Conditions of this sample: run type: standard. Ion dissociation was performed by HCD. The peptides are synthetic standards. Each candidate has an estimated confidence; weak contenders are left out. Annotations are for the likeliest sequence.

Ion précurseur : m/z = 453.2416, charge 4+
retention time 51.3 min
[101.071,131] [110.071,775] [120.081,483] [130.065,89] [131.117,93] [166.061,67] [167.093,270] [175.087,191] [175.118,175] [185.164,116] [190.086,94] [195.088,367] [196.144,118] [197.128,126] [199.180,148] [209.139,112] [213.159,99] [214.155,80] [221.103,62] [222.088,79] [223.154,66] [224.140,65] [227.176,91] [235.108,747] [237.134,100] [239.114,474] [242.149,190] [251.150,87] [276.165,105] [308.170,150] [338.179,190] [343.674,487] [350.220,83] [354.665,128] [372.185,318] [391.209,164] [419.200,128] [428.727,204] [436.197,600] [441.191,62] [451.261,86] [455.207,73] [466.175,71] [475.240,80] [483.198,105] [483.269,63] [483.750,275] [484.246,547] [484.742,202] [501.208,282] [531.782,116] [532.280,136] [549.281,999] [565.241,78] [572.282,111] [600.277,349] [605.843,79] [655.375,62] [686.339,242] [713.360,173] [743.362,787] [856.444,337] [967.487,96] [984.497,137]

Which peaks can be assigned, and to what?
175.118 = y1, 276.165 = y2, 436.197 = y3, 549.281 = y4, 686.339 = y5, 343.674 = y5++, 743.362 = y6, 372.185 = y6++, 856.444 = y7, 428.727 = y7++, 984.497 = y8, 605.843 = y10++, 655.375 = y11++, 501.208 = b4, 600.277 = b5, 713.360 = b6, 967.487 = y8-NH3, 483.750 = y8-H2O++, 484.246 = y8-NH3++, 483.198 = b4-H2O, 235.108 = a2, 572.282 = a5, 167.093 = int GH-CO, 185.164 = int VL-CO, 195.088 = int GH, 199.180 = int LL-CO, 209.139 = int HV-CO, 213.159 = int VL, 214.155 = int LQ-CO, 221.103 = int TH-H2O, 223.154 = int HL-CO, 227.176 = int LL, 237.134 = int HV, 239.114 = int TH, 242.149 = int LQ, 251.150 = int HL, 308.170 = int LGH, 350.220 = int HVL, 101.071 = immonium Q, 110.071 = immonium H, 120.081 = immonium F

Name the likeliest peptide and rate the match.
DFTHVLLQLGHLC(cam)TR [confident, 99%]

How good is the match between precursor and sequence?
The m/z calculates to 453.2412, so the error is +0.9 ppm.

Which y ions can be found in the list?
y1, y2, y3, y4, y5, y6, y7, y8, y10 and y11.

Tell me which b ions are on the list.
b4, b5 and b6.

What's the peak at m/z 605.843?
The identity of the m/z 605.843 peak is y10++: the last 10 residues (LLQLGHLCTR), charge 2+.